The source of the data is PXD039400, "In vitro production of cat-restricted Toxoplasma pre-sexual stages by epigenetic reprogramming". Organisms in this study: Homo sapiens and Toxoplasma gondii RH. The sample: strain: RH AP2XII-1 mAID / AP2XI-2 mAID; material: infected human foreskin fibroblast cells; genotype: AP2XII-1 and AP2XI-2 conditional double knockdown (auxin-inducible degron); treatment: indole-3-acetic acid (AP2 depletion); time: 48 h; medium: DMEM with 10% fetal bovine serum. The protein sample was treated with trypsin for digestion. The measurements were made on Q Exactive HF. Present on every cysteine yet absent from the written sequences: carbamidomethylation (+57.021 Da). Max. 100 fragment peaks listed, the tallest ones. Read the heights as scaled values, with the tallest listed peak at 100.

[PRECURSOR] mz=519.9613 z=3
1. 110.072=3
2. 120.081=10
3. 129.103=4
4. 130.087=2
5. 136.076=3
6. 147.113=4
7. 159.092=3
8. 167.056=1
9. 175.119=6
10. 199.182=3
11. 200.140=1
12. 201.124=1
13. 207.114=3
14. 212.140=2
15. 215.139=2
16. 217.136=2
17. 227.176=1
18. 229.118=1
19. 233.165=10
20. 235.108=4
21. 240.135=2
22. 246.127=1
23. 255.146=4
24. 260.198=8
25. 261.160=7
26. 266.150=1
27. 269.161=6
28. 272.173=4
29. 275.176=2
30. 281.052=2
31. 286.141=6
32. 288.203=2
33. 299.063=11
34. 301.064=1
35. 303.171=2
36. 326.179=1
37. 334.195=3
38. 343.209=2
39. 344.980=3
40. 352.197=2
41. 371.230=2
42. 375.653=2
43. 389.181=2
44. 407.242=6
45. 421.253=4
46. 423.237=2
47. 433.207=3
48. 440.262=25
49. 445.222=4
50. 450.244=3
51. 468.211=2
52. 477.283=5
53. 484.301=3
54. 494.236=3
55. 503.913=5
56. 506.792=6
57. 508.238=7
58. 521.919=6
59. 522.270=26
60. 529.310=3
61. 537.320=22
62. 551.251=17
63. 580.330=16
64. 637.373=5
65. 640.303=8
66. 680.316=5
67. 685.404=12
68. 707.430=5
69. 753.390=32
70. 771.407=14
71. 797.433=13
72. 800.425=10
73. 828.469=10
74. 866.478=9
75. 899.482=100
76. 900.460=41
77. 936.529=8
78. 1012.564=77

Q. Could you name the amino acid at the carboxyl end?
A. Lysine, i.e. K.

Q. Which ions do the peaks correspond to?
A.
147.113: y1 +K
260.198: y2 +L
685.404: y6
343.209: y6^2
800.425: y7 +D
899.482: y8 +V
450.244: y8^2
1012.564: y9 +L
506.792: y9^2
580.330: y10^2 +F
286.141: b3 +GDI
129.103: y1-18
130.087: y1-17
334.195: y6-18^2
120.081: immonium F

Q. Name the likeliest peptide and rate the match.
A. GDILFLVDRGPDLK - 0.99

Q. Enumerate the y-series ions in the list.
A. y1, y2, y6, y7, y8, y9 and y10.

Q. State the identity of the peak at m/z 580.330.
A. You are looking at y10^2 at m/z 580.330, which corresponds to the last 10 residues (FLVDRGPDLK), charge 2+.

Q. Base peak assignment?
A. Ion y8 is the peak at m/z 899.482: the last 8 residues (VDRGPDLK), charge 1+.